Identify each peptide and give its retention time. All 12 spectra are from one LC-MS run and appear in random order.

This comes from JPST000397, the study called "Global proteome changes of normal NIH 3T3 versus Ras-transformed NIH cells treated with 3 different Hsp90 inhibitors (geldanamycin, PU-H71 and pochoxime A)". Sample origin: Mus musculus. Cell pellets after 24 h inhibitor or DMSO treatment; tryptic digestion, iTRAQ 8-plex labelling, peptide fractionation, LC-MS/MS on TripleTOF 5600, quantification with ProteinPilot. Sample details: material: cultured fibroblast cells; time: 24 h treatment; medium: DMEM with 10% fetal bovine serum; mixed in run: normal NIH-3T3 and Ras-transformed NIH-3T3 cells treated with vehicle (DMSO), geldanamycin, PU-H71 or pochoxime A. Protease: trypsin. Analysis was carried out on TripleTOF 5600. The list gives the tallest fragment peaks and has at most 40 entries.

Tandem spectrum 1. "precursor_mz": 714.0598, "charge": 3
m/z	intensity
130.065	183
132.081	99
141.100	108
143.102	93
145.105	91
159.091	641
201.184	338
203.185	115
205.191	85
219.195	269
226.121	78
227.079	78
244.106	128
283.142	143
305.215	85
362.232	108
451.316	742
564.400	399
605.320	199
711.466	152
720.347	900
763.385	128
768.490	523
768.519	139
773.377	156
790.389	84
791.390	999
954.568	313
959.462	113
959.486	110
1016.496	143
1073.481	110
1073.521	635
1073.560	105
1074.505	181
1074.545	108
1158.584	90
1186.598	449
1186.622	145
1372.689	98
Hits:
1. (itraq8)-GQDDAPAGGIWGFIK(itraq8): 99%
Ions assigned: 159.091 (imm(W)), 244.106 (internal WG), 283.142 (internal PAGG), 362.232 (b1), 451.316 (y1), 564.400 (y2), 605.320 (b3), 711.466 (y3), 720.347 (b4), 763.385 (a5), 768.490 (y4), 773.377 (b5-H2O), 791.390 (b5), 954.568 (y5), 959.462 (b7), 1016.496 (b8), 1073.521 (b9), 1186.598 (b10), 1372.689 (b11)
tR = 43.6 min

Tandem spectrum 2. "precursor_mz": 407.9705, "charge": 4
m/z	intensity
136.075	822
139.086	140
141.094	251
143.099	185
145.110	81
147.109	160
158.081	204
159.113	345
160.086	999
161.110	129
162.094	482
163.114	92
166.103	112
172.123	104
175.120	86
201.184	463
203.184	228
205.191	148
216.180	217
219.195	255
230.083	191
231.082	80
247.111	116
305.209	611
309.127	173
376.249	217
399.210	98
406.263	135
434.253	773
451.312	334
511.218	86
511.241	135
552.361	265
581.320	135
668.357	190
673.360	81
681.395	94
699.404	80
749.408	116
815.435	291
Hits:
1. (itraq8)-EFSVYM(ox)TK(itraq8): 90%
Ions assigned: 136.075 (imm(Y)), 305.209 (whole tag), 406.263 (a1), 434.253 (b1), 451.312 (y1), 511.218 (internal VYM(ox)T), 552.361 (y2), 581.320 (b2), 668.357 (b3), 681.395 (y3-H2O), 699.404 (y3), 749.408 (b4-H2O)
tR = 25.8 min

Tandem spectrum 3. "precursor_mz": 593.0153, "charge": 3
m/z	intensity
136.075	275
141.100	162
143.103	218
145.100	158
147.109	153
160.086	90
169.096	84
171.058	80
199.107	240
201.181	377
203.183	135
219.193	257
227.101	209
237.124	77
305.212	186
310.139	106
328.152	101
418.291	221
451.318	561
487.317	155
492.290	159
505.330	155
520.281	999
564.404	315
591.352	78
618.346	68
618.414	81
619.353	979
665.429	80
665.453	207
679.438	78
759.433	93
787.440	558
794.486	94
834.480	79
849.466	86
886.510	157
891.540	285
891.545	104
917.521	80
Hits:
1. (itraq8)-LSISETYDLK(itraq8): 90%
Ions assigned: 136.075 (imm(Y)), 305.212 (whole tag), 418.291 (b1), 451.318 (y1), 487.317 (b2-H2O), 505.330 (b2), 564.404 (y2), 618.414 (b3), 679.438 (y3), 834.480 (b5), 917.521 (b6-H2O)
tR = 34.2 min

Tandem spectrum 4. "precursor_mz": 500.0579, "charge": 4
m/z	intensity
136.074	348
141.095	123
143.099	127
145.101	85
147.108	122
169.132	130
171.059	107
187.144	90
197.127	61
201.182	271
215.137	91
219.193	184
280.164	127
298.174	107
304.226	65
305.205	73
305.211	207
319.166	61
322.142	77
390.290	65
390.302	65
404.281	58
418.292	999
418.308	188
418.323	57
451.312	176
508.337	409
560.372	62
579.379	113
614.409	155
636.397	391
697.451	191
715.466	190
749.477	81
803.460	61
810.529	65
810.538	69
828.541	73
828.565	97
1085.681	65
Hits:
1. (itraq8)-IPVTIVTGYLGAGK(itraq8): 99%
Ions assigned: 136.074 (imm(Y)), 169.132 (internal PV-CO), 187.144 (internal TI-CO), 197.127 (internal PV), 215.137 (internal TI), 280.164 (internal PVT-H2O), 298.174 (internal PVT), 305.211 (whole tag), 390.302 (a1), 418.292 (b1), 451.312 (y1), 508.337 (y2), 579.379 (y3), 614.409 (b3), 636.397 (y4), 697.451 (b4-H2O), 715.466 (b4), 749.477 (y5), 810.538 (b5-H2O), 828.541 (b5), 1085.681 (b8)
tR = 45.3 min

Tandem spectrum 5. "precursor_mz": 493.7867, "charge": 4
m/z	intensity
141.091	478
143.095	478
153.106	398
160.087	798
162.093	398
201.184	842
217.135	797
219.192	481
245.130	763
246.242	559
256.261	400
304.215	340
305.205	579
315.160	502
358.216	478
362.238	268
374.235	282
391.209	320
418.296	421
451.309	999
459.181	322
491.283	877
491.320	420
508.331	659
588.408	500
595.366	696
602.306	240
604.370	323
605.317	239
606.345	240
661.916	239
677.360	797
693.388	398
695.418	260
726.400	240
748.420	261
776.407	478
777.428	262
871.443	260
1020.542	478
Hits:
1. (itraq8)-WEGVPFILMSGK(itraq8): 99%
Ions assigned: 305.205 (whole tag), 374.235 (internal FIL), 451.309 (y1), 491.283 (b1), 508.331 (y2), 595.366 (y3), 602.306 (b2-H2O), 726.400 (y4), 748.420 (a4), 776.407 (b4), 1020.542 (b6)
tR = 49.9 min

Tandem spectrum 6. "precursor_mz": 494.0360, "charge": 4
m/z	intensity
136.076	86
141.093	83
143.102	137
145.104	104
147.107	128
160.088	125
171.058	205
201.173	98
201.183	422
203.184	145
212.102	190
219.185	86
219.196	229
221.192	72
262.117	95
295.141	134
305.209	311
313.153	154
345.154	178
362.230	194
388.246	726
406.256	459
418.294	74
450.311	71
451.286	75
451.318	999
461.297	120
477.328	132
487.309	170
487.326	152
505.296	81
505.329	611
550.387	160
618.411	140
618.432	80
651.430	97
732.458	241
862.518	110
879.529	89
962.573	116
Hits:
1. (itraq8)-TVINFTMPNTVK(itraq8): 99%
Ions assigned: 212.102 (internal PN), 262.117 (internal NF), 295.141 (internal PNT-H2O), 313.153 (internal PNT), 406.256 (b1), 451.318 (y1), 477.328 (a2), 487.326 (b2-H2O), 505.329 (b2), 550.387 (y2), 618.411 (b3), 651.430 (y3), 732.458 (b4), 862.518 (y5), 879.529 (b5), 962.573 (b6-H2O)
tR = 36.9 min

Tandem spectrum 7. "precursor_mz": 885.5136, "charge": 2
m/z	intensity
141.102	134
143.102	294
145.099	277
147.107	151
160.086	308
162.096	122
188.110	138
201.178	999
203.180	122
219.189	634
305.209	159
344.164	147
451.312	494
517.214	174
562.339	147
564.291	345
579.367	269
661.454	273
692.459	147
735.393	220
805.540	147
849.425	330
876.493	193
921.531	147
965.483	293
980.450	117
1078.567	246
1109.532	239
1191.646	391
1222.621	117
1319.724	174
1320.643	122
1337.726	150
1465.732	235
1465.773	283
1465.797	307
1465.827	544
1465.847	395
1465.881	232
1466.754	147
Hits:
1. (ac)-MEK(itraq8)TELIQK(itraq8): 99%
Ions assigned: 305.209 (whole tag), 451.312 (y1), 562.339 (y2-NH3), 579.367 (y2), 692.459 (y3), 735.393 (b3), 805.540 (y4), 876.493 (precursor-H2O++), 965.483 (b5), 1078.567 (b6), 1191.646 (b7), 1319.724 (b8)
tR = 28.8 min

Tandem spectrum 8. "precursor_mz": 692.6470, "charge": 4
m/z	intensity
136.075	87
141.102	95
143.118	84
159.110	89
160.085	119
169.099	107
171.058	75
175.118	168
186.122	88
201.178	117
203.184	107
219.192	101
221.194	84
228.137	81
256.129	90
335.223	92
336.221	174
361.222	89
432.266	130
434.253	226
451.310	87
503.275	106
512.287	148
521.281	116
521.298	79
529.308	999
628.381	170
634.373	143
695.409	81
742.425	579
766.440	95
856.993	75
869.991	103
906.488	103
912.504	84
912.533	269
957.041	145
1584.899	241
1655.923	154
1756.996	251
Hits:
1. (itraq8)-ESLSGQAAARPLVATVGLNVPASVR: 99%
Ions assigned: 141.102 (internal PA-CO), 169.099 (internal PA), 175.118 (y1), 256.129 (internal PAS), 361.222 (y3), 434.253 (b1), 503.275 (b2-H2O), 512.287 (y5-NH3), 521.281 (b2), 529.308 (y5), 628.381 (y6), 634.373 (b3), 742.425 (y7), 869.991 (b15-H2O++), 906.488 (b6), 912.533 (y9), 957.041 (b17++), 1584.899 (b13), 1655.923 (b14), 1756.996 (b15)
tR = 36.8 min

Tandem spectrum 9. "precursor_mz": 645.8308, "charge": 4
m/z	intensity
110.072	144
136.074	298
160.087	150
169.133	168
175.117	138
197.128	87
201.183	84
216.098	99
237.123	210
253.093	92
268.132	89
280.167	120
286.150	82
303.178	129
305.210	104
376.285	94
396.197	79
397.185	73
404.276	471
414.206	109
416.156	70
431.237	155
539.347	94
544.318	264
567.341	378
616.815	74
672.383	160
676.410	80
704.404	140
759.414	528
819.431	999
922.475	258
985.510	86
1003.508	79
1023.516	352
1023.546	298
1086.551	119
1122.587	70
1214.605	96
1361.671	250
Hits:
1. (itraq8)-VYHDPSTQEPVTYSQLQQR: 99%
Ions assigned: 110.072 (imm(H)), 136.074 (imm(Y)), 169.133 (internal PV-CO), 175.117 (y1), 197.128 (internal PV), 216.098 (internal SQ), 253.093 (internal HD), 286.150 (y2-NH3), 303.178 (y2), 376.285 (a1), 404.276 (b1), 414.206 (y3-NH3), 416.156 (internal YHD), 431.237 (y3), 539.347 (a2), 544.318 (y4), 567.341 (b2), 616.815 (b8++), 672.383 (y5), 676.410 (a3), 704.404 (b3), 759.414 (y6), 819.431 (b4), 922.475 (y7), 985.510 (b6-H2O), 1003.508 (b6), 1023.516 (y8), 1086.551 (b7-H2O), 1122.587 (y9), 1214.605 (b8-H2O), 1361.671 (b9)
tR = 24.9 min

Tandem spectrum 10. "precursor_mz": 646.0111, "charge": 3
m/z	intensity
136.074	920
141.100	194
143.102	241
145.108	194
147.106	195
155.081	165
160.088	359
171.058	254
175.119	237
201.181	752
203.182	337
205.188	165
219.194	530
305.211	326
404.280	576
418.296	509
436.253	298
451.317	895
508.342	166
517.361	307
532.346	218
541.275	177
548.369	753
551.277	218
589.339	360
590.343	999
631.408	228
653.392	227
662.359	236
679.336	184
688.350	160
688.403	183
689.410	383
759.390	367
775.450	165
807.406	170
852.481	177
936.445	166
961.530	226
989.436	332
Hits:
1. (itraq8)-MDQQEFSIAMK(itraq8): 99%
Ions assigned: 305.211 (whole tag), 436.253 (b1), 451.317 (y1), 551.277 (b2), 653.392 (y3), 679.336 (b3), 807.406 (b4), 936.445 (b5)
tR = 33.0 min

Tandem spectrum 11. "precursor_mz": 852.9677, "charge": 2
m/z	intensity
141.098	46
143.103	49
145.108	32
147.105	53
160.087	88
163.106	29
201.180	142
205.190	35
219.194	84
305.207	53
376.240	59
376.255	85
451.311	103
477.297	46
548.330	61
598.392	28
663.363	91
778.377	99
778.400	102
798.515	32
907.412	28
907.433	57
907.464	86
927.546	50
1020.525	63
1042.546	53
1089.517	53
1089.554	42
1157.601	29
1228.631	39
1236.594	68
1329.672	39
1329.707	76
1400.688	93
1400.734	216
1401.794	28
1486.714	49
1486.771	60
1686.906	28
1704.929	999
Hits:
1. (itraq8)-ATADDELSFK(itraq8): 99%
Ions assigned: 376.255 (b1), 451.311 (y1), 477.297 (b2), 548.330 (b3), 598.392 (y2), 663.363 (b4), 778.400 (b5), 798.515 (y4), 907.433 (b6), 927.546 (y5), 1020.525 (b7), 1089.554 (b8-H2O), 1157.601 (y7), 1228.631 (y8), 1236.594 (b9-H2O), 1329.672 (y9), 1704.929 (precursor)
tR = 26.8 min

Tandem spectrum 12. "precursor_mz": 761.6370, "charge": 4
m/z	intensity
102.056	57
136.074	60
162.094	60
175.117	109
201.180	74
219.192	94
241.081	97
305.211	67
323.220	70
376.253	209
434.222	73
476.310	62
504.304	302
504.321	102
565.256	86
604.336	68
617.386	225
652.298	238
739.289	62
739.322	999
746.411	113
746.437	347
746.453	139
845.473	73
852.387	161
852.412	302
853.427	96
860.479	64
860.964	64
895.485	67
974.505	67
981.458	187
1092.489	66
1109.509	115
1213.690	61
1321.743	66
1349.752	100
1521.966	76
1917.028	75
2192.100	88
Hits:
1. (itraq8)-AQLEPLQQHLQESQQEISSMQMR: 99%
Ions assigned: 102.056 (imm(E)), 175.117 (y1), 305.211 (whole tag), 376.253 (b1), 434.222 (y3), 476.310 (a2), 504.304 (b2), 565.256 (y4), 617.386 (b3), 652.298 (y5), 739.322 (y6), 746.437 (b4), 852.412 (y7), 860.479 (b12++), 895.485 (b13-NH3++), 981.458 (y8), 1092.489 (y9-NH3), 1109.509 (y9), 1349.752 (b9), 1917.028 (b14-H2O), 2192.100 (b16)
tR = 39.9 min